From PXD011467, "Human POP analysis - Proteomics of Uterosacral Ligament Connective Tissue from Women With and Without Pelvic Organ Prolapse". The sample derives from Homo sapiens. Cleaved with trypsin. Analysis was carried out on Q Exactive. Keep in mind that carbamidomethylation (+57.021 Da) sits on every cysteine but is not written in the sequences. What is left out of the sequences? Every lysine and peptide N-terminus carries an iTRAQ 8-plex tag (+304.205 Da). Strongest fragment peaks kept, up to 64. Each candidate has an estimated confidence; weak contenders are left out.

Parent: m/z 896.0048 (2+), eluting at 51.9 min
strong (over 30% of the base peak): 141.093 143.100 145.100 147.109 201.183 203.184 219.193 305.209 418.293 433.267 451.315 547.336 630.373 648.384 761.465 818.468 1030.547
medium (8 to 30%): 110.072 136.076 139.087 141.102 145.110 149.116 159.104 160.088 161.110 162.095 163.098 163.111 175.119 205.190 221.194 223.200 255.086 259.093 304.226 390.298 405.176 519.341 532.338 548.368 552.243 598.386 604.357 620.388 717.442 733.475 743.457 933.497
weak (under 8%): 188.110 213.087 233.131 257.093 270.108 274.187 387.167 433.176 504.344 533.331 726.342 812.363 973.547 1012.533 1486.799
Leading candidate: IETIPN[+0.9840]GYFK
Confidence in the match: secure, 99%
Modified residues: deamidation on N6 | Matched intensity: 44% | Bond coverage: 8 of 9 | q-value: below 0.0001 | From protein: Prolargin (PRELP, P51888) | Position in protein: 254-263
Explained peaks: immonium Y (136.076) | PN[+0.9840]G internal (270.108) | intact tag (305.209) | a1+ (390.298) | b1+ (418.293) | y1+ (451.315) | a2+ (519.341) | b2+ (547.336) | y2+ (598.386) | a3+ (620.388) | b3-H2O+ (630.373) | b3+ (648.384) | a4+ (733.475) | b4-H2O+ (743.457) | b4+ (761.465) | y4+ (818.468) | y5+ (933.497) | b6+ (973.547) | y6+ (1030.547)